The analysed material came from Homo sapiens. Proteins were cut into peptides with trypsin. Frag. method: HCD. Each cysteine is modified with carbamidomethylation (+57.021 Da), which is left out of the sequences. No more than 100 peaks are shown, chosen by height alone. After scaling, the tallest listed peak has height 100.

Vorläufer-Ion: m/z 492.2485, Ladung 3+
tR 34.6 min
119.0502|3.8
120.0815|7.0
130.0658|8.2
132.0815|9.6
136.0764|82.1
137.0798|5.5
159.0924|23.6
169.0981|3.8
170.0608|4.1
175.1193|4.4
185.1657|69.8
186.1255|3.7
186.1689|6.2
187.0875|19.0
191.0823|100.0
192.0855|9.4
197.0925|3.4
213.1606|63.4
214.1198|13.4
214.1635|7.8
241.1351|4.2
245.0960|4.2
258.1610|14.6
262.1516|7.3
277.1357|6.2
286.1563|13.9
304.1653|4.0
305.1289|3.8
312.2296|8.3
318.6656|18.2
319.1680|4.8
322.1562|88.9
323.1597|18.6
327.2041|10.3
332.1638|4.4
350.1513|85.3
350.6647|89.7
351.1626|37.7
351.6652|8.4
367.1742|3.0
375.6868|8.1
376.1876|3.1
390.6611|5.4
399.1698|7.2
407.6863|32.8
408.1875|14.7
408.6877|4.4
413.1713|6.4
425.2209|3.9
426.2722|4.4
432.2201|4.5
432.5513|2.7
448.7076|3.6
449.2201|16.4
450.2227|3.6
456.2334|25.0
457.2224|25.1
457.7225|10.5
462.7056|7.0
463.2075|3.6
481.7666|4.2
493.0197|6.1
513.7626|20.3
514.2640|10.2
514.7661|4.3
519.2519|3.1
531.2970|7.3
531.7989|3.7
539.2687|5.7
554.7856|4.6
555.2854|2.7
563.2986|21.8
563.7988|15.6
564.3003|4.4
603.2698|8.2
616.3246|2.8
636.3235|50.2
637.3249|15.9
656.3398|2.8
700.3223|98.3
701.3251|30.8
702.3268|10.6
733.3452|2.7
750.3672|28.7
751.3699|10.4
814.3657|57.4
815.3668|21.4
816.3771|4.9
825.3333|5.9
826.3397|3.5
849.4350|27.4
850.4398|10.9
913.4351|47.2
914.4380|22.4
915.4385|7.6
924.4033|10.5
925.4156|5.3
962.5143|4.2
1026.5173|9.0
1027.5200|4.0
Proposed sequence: YWVIVNPM[Oxidation]GHSR
Certainty: 0.99
Elemental formula: C67H99N19O17S
Precursor error: +3.4 ppm
Matched intensity: 84%
Bonds covered: 10 of 11
Precursor neutral mass: 1473.724 Da
Residues the ladder does not order: G9-H10
What each peak is: y_1 = 175.1193 | y_2 = 262.1516 | y_4 = 456.2334 | y_5 = 603.2698 | y_6 = 700.3223 | y_6^2 = 350.6647 | y_7 = 814.3657 | y_7^2 = 407.6863 | y_8 = 913.4351 | y_8^2 = 457.2224 | y_9 = 1026.5173 | y_9^2 = 513.7626 | y_10^2 = 563.2986 | y_11^2 = 656.3398 | b_2 = 350.1513 | b_3 = 449.2201 | y_5-CH4SO = 539.2687 | y_6-CH4SO = 636.3235 | y_6-CH4SO^2 = 318.6656 | y_7-CH4SO = 750.3672 | y_7-CH4SO^2 = 375.6868 | y_7-NH3^2 = 399.1698 | y_8-CH4SO = 849.4350 | y_8-CH4SO^2 = 425.2209 | y_8-NH3^2 = 448.7076 | y_9-CH4SO = 962.5143 | y_9-CH4SO^2 = 481.7666 | y_10-CH4SO^2 = 531.2970 | y_10-NH3^2 = 554.7856 | a_2 = 322.1562 | internal-VI-CO = 185.1657 | internal-VN-CO = 186.1255 | internal-VI = 213.1606 | internal-VN = 214.1198 | internal-PM[Oxidation] = 245.0960 | internal-WV-CO = 258.1610 | internal-WV = 286.1563 | internal-VIV = 312.2296 | internal-IVN = 327.2041 | internal-VIVN = 426.2722 | immonium Y = 136.0764 | immonium W = 159.0924 | immonium Y+i = 137.0798 | internal-VI-CO+i = 186.1689 | internal-VI+i = 214.1635 | y_6-CH4SO^2+i = 319.1680 | a_2+i = 323.1597 | y_6^2+i = 351.1626 | y_6^2+2i = 351.6652 | y_7-CH4SO^2+i = 376.1876 | y_7^2+i = 408.1875 | y_7^2+2i = 408.6877 | b_3+i = 450.2227 | y_8^2+i = 457.7225 | y_9^2+i = 514.2640 | y_9^2+2i = 514.7661 | y_10-CH4SO^2+i = 531.7989 | y_10-NH3^2+i = 555.2854 | y_10^2+i = 563.7988 | y_10^2+2i = 564.3003 | y_6-CH4SO+i = 637.3249 | y_6+i = 701.3251 | y_6+2i = 702.3268 | y_7-CH4SO+i = 751.3699 | y_7+i = 815.3668 | y_7+2i = 816.3771 | y_8-CH4SO+i = 850.4398 | y_8+i = 914.4380 | y_8+2i = 915.4385 | y_9+i = 1027.5200